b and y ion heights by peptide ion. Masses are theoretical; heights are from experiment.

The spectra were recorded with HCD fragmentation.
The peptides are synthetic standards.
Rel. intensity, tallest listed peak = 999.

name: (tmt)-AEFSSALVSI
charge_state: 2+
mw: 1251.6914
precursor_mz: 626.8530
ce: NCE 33
data:
  - {mz: 132.102, i: 80, ion: "y1"}
  - {mz: 219.134, i: 400, ion: "y2"}
  - {mz: 301.207, i: 10, ion: "b1"}
  - {mz: 318.202, i: 30, ion: "y3"}
  - {mz: 430.250, i: 40, ion: "b2"}
  - {mz: 577.318, i: 40, ion: "b3"}
  - {mz: 664.350, i: 40, ion: "b4"}
  - {mz: 751.382, i: 170, ion: "b5"}
  - {mz: 822.419, i: 999, ion: "b6"}
  - {mz: 935.504, i: 819, ion: "b7"}
  - {mz: 1034.572, i: 170, ion: "b8"}
  - {mz: 1121.604, i: 10, ion: "b9"}

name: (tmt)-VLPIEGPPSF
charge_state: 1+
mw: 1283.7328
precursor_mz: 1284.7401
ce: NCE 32
data:
  - {mz: 329.239, i: 460, ion: "b1"}
  - {mz: 350.171, i: 80, ion: "y3"}
  - {mz: 442.323, i: 999, ion: "b2"}
  - {mz: 447.224, i: 559, ion: "y4"}
  - {mz: 504.245, i: 100, ion: "y5"}
  - {mz: 539.375, i: 140, ion: "b3"}
  - {mz: 633.288, i: 40, ion: "y6"}
  - {mz: 652.460, i: 310, ion: "b4"}
  - {mz: 781.502, i: 569, ion: "b5"}
  - {mz: 838.524, i: 430, ion: "b6"}
  - {mz: 843.425, i: 260, ion: "y8"}
  - {mz: 935.576, i: 50, ion: "b7"}
  - {mz: 956.509, i: 90, ion: "y9"}
  - {mz: 1119.661, i: 40, ion: "b9"}

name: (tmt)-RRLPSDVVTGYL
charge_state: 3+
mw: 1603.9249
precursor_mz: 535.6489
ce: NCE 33
data:
  - {mz: 132.102, i: 230, ion: "y1"}
  - {mz: 295.165, i: 70, ion: "y2"}
  - {mz: 477.788, i: 250, ion: "b6(2+)"}
  - {mz: 527.322, i: 90, ion: "b7(2+)"}
  - {mz: 576.856, i: 110, ion: "b8(2+)"}
  - {mz: 627.380, i: 70, ion: "b9(2+)"}
  - {mz: 655.891, i: 999, ion: "b10(2+)"}
  - {mz: 737.422, i: 450, ion: "b11(2+)"}

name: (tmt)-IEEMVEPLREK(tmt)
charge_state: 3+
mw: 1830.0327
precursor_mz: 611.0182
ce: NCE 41
data:
  - {mz: 253.163, i: 60, ion: "y2(2+)"}
  - {mz: 331.213, i: 80, ion: "y3(2+)"}
  - {mz: 343.254, i: 410, ion: "b1"}
  - {mz: 376.276, i: 619, ion: "y1"}
  - {mz: 436.282, i: 939, ion: "y5(2+)"}
  - {mz: 472.297, i: 380, ion: "b2"}
  - {mz: 500.803, i: 40, ion: "y6(2+)"}
  - {mz: 505.318, i: 460, ion: "y2"}
  - {mz: 550.337, i: 40, ion: "y7(2+)"}
  - {mz: 601.339, i: 979, ion: "b3"}
  - {mz: 615.858, i: 180, ion: "y8(2+)"}
  - {mz: 663.868, i: 90, ion: "b9(2+)"}
  - {mz: 680.379, i: 120, ion: "y9(2+)"}
  - {mz: 732.380, i: 999, ion: "b4"}
  - {mz: 744.900, i: 200, ion: "y10(2+)"}
  - {mz: 831.448, i: 410, ion: "b5"}
  - {mz: 871.556, i: 240, ion: "y5"}
  - {mz: 960.491, i: 390, ion: "b6"}
  - {mz: 1000.599, i: 90, ion: "y6"}
  - {mz: 1057.544, i: 30, ion: "b7"}
  - {mz: 1099.667, i: 80, ion: "y7"}
  - {mz: 1230.708, i: 70, ion: "y8"}

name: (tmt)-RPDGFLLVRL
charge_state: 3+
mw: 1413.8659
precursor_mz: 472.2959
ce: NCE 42
data:
  - {mz: 132.102, i: 30, ion: "y1"}
  - {mz: 193.639, i: 130, ion: "b1(2+)"}
  - {mz: 194.139, i: 20, ion: "y3(2+)"}
  - {mz: 242.166, i: 20, ion: "b2(2+)"}
  - {mz: 250.681, i: 90, ion: "y4(2+)"}
  - {mz: 288.203, i: 60, ion: "y2"}
  - {mz: 299.679, i: 999, ion: "b3(2+)"}
  - {mz: 328.190, i: 110, ion: "b4(2+)"}
  - {mz: 386.271, i: 50, ion: "b1"}
  - {mz: 387.271, i: 470, ion: "y3"}
  - {mz: 401.724, i: 270, ion: "b5(2+)"}
  - {mz: 458.266, i: 529, ion: "b6(2+)"}
  - {mz: 483.324, i: 50, ion: "b2"}
  - {mz: 500.355, i: 549, ion: "y4"}
  - {mz: 514.808, i: 310, ion: "b7(2+)"}
  - {mz: 515.308, i: 150, ion: "y9(2+)"}
  - {mz: 564.342, i: 70, ion: "b8(2+)"}
  - {mz: 598.351, i: 40, ion: "b3"}
  - {mz: 613.440, i: 160, ion: "y5"}
  - {mz: 655.372, i: 20, ion: "b4"}
  - {mz: 802.441, i: 90, ion: "b5"}
  - {mz: 817.529, i: 160, ion: "y7"}
  - {mz: 915.525, i: 110, ion: "b6"}
  - {mz: 932.556, i: 20, ion: "y8"}
  - {mz: 1028.609, i: 40, ion: "b7"}
  - {mz: 1029.609, i: 60, ion: "y9"}

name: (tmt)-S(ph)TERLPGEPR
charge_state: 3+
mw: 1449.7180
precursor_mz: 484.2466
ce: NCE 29
data:
  - {mz: 175.119, i: 150, ion: "y1"}
  - {mz: 272.172, i: 999, ion: "y2"}
  - {mz: 278.148, i: 50, ion: "y5(2+)"}
  - {mz: 334.690, i: 20, ion: "y6(2+)"}
  - {mz: 392.184, i: 260, ion: "b4(2+)"}
  - {mz: 397.169, i: 30, ion: "b1"}
  - {mz: 412.741, i: 110, ion: "y7(2+)"}
  - {mz: 448.726, i: 150, ion: "b5(2+)"}
  - {mz: 477.262, i: 40, ion: "y8(2+)"}
  - {mz: 497.252, i: 20, ion: "b6(2+)"}
  - {mz: 525.763, i: 30, ion: "b7(2+)"}
  - {mz: 527.786, i: 110, ion: "y9(2+)"}
  - {mz: 555.289, i: 230, ion: "y5"}
  - {mz: 590.284, i: 809, ion: "b8(2+)"}
  - {mz: 627.259, i: 30, ion: "b3"}
  - {mz: 668.373, i: 100, ion: "y6"}
  - {mz: 896.444, i: 20, ion: "b5"}

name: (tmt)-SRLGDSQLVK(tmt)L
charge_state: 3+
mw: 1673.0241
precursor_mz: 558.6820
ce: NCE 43
data:
  - {mz: 132.102, i: 50, ion: "y1"}
  - {mz: 237.155, i: 90, ion: "b2(2+)"}
  - {mz: 317.202, i: 30, ion: "b1"}
  - {mz: 322.208, i: 30, ion: "b4(2+)"}
  - {mz: 379.722, i: 999, ion: "b5(2+)"}
  - {mz: 423.238, i: 110, ion: "b6(2+)"}
  - {mz: 487.267, i: 509, ion: "b7(2+)"}
  - {mz: 489.360, i: 689, ion: "y2"}
  - {mz: 543.809, i: 320, ion: "b8(2+)"}
  - {mz: 586.387, i: 20, ion: "b3"}
  - {mz: 588.428, i: 440, ion: "y3"}
  - {mz: 593.343, i: 140, ion: "b9(2+)"}
  - {mz: 643.409, i: 40, ion: "b4"}
  - {mz: 679.422, i: 30, ion: "y10(2+)"}
  - {mz: 701.512, i: 190, ion: "y4"}
  - {mz: 758.436, i: 270, ion: "b5"}
  - {mz: 845.468, i: 70, ion: "b6"}
  - {mz: 916.603, i: 120, ion: "y6"}
  - {mz: 973.526, i: 130, ion: "b7"}
  - {mz: 1086.610, i: 90, ion: "b8"}
  - {mz: 1088.651, i: 20, ion: "y8"}
  - {mz: 1185.679, i: 70, ion: "b9"}

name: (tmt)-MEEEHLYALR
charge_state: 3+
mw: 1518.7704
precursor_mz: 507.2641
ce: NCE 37
data:
  - {mz: 175.119, i: 290, ion: "y1"}
  - {mz: 288.203, i: 40, ion: "y2"}
  - {mz: 359.240, i: 80, ion: "y3"}
  - {mz: 361.211, i: 100, ion: "b1"}
  - {mz: 386.727, i: 110, ion: "y6(2+)"}
  - {mz: 443.202, i: 470, ion: "b5(2+)"}
  - {mz: 451.248, i: 20, ion: "y7(2+)"}
  - {mz: 490.253, i: 240, ion: "b2"}
  - {mz: 499.744, i: 70, ion: "b6(2+)"}
  - {mz: 515.769, i: 10, ion: "y8(2+)"}
  - {mz: 522.303, i: 899, ion: "y4"}
  - {mz: 581.276, i: 30, ion: "b7(2+)"}
  - {mz: 616.795, i: 20, ion: "b8(2+)"}
  - {mz: 619.296, i: 480, ion: "b3"}
  - {mz: 635.388, i: 719, ion: "y5"}
  - {mz: 748.339, i: 999, ion: "b4"}
  - {mz: 772.446, i: 90, ion: "y6"}
  - {mz: 885.397, i: 90, ion: "b5"}
  - {mz: 901.489, i: 30, ion: "y7"}
  - {mz: 1030.532, i: 30, ion: "y8"}
  - {mz: 1159.574, i: 20, ion: "y9"}

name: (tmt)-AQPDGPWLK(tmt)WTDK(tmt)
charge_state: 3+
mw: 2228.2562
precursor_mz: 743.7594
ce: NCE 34
data:
  - {mz: 301.207, i: 390, ion: "b1"}
  - {mz: 376.276, i: 719, ion: "y1"}
  - {mz: 429.266, i: 709, ion: "b2"}
  - {mz: 491.303, i: 90, ion: "y2"}
  - {mz: 526.319, i: 10, ion: "b3"}
  - {mz: 568.347, i: 160, ion: "y5(2+)"}
  - {mz: 592.350, i: 180, ion: "y3"}
  - {mz: 624.889, i: 120, ion: "y6(2+)"}
  - {mz: 641.346, i: 769, ion: "b4"}
  - {mz: 698.367, i: 110, ion: "b5"}
  - {mz: 717.929, i: 30, ion: "y7(2+)"}
  - {mz: 726.424, i: 410, ion: "b9(2+)"}
  - {mz: 766.456, i: 80, ion: "y8(2+)"}
  - {mz: 778.430, i: 260, ion: "y4"}
  - {mz: 794.966, i: 999, ion: "y9(2+)"}
  - {mz: 819.464, i: 80, ion: "b10(2+)"}
  - {mz: 852.480, i: 30, ion: "y10(2+)"}
  - {mz: 869.988, i: 50, ion: "b11(2+)"}
  - {mz: 901.006, i: 360, ion: "y11(2+)"}
  - {mz: 927.501, i: 240, ion: "b12(2+)"}
  - {mz: 965.035, i: 30, ion: "y12(2+)"}
  - {mz: 981.499, i: 40, ion: "b7"}
  - {mz: 1094.583, i: 30, ion: "b8"}
  - {mz: 1135.688, i: 40, ion: "y5"}

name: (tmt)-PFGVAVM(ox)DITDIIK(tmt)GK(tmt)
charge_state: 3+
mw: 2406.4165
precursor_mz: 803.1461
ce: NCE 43
data:
  - {mz: 376.276, i: 919, ion: "y1"}
  - {mz: 395.781, i: 160, ion: "y3(2+)"}
  - {mz: 433.297, i: 779, ion: "y2"}
  - {mz: 452.323, i: 190, ion: "y4(2+)"}
  - {mz: 474.291, i: 360, ion: "b2"}
  - {mz: 508.865, i: 689, ion: "y5(2+)"}
  - {mz: 531.313, i: 769, ion: "b3"}
  - {mz: 566.379, i: 220, ion: "y6(2+)"}
  - {mz: 616.903, i: 110, ion: "y7(2+)"}
  - {mz: 630.381, i: 779, ion: "b4"}
  - {mz: 673.445, i: 310, ion: "y8(2+)"}
  - {mz: 701.418, i: 999, ion: "b5"}
  - {mz: 730.958, i: 40, ion: "y9(2+)"}
  - {mz: 790.555, i: 420, ion: "y3"}
  - {mz: 800.487, i: 460, ion: "b6"}
  - {mz: 903.639, i: 210, ion: "y4"}
  - {mz: 1016.723, i: 120, ion: "y5"}
  - {mz: 1062.549, i: 70, ion: "b8"}
  - {mz: 1131.750, i: 60, ion: "y6"}
  - {mz: 1232.798, i: 90, ion: "y7"}

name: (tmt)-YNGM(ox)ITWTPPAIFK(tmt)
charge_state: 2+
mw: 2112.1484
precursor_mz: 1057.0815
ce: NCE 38
data:
  - {mz: 376.276, i: 340, ion: "y1"}
  - {mz: 393.234, i: 200, ion: "b1"}
  - {mz: 507.276, i: 120, ion: "b2"}
  - {mz: 523.344, i: 390, ion: "y2"}
  - {mz: 564.298, i: 120, ion: "b3"}
  - {mz: 636.428, i: 140, ion: "y3"}
  - {mz: 707.465, i: 60, ion: "y4"}
  - {mz: 711.333, i: 110, ion: "b4"}
  - {mz: 804.518, i: 200, ion: "y5"}
  - {mz: 824.417, i: 60, ion: "b5"}
  - {mz: 901.571, i: 999, ion: "y6"}
  - {mz: 925.465, i: 60, ion: "b6"}
  - {mz: 1002.619, i: 160, ion: "y7"}
  - {mz: 1111.544, i: 30, ion: "b7"}
  - {mz: 1188.698, i: 50, ion: "y8"}
  - {mz: 1212.592, i: 40, ion: "b8"}
  - {mz: 1289.745, i: 40, ion: "y9"}

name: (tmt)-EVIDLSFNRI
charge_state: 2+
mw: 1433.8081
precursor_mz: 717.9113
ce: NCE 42
data:
  - {mz: 288.203, i: 70, ion: "y2"}
  - {mz: 359.213, i: 839, ion: "b1"}
  - {mz: 402.246, i: 40, ion: "y3"}
  - {mz: 458.281, i: 509, ion: "b2"}
  - {mz: 549.314, i: 30, ion: "y4"}
  - {mz: 571.365, i: 230, ion: "b3"}
  - {mz: 636.346, i: 609, ion: "y5"}
  - {mz: 652.364, i: 60, ion: "b9(2+)"}
  - {mz: 686.392, i: 999, ion: "b4"}
  - {mz: 749.430, i: 509, ion: "y6"}
  - {mz: 799.476, i: 220, ion: "b5"}
  - {mz: 864.457, i: 120, ion: "y7"}
  - {mz: 886.508, i: 230, ion: "b6"}
  - {mz: 977.541, i: 60, ion: "y8"}
  - {mz: 1033.577, i: 10, ion: "b7"}
  - {mz: 1076.610, i: 70, ion: "y9"}

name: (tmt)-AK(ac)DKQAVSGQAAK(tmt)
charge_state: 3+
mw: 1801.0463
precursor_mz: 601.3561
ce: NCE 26
data:
  - {mz: 323.708, i: 100, ion: "y4(2+)"}
  - {mz: 357.721, i: 70, ion: "b4(2+)"}
  - {mz: 376.276, i: 450, ion: "y1"}
  - {mz: 395.735, i: 40, ion: "y6(2+)"}
  - {mz: 421.750, i: 180, ion: "b5(2+)"}
  - {mz: 447.313, i: 759, ion: "y2"}
  - {mz: 457.269, i: 559, ion: "b6(2+)"}
  - {mz: 506.803, i: 659, ion: "b7(2+)"}
  - {mz: 518.350, i: 799, ion: "y3"}
  - {mz: 550.319, i: 230, ion: "b8(2+)"}
  - {mz: 578.830, i: 70, ion: "b9(2+)"}
  - {mz: 642.859, i: 260, ion: "b10(2+)"}
  - {mz: 646.409, i: 240, ion: "y4"}
  - {mz: 678.378, i: 360, ion: "b11(2+)"}
  - {mz: 703.430, i: 410, ion: "y5"}
  - {mz: 713.896, i: 80, ion: "b12(2+)"}
  - {mz: 714.435, i: 60, ion: "b4"}
  - {mz: 790.462, i: 999, ion: "y6"}
  - {mz: 842.493, i: 90, ion: "b5"}
  - {mz: 889.530, i: 160, ion: "y7"}
  - {mz: 913.530, i: 60, ion: "b6"}
  - {mz: 960.568, i: 140, ion: "y8"}
  - {mz: 1012.599, i: 130, ion: "b7"}

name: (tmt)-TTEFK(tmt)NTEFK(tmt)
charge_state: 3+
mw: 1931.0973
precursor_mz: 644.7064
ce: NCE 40
data:
  - {mz: 331.218, i: 714, ion: "b1"}
  - {mz: 376.276, i: 999, ion: "y1"}
  - {mz: 432.266, i: 342, ion: "b2"}
  - {mz: 523.344, i: 942, ion: "y2"}
  - {mz: 533.321, i: 485, ion: "b5(2+)"}
  - {mz: 561.308, i: 714, ion: "b3"}
  - {mz: 590.342, i: 285, ion: "b6(2+)"}
  - {mz: 612.871, i: 200, ion: "y6(2+)"}
  - {mz: 640.866, i: 171, ion: "b7(2+)"}
  - {mz: 652.387, i: 371, ion: "y3"}
  - {mz: 686.405, i: 257, ion: "y7(2+)"}
  - {mz: 705.387, i: 400, ion: "b8(2+)"}
  - {mz: 708.377, i: 285, ion: "b4"}
  - {mz: 750.927, i: 86, ion: "y8(2+)"}
  - {mz: 753.434, i: 428, ion: "y4"}
  - {mz: 778.922, i: 86, ion: "b9(2+)"}
  - {mz: 801.451, i: 228, ion: "y9(2+)"}
  - {mz: 867.477, i: 599, ion: "y5"}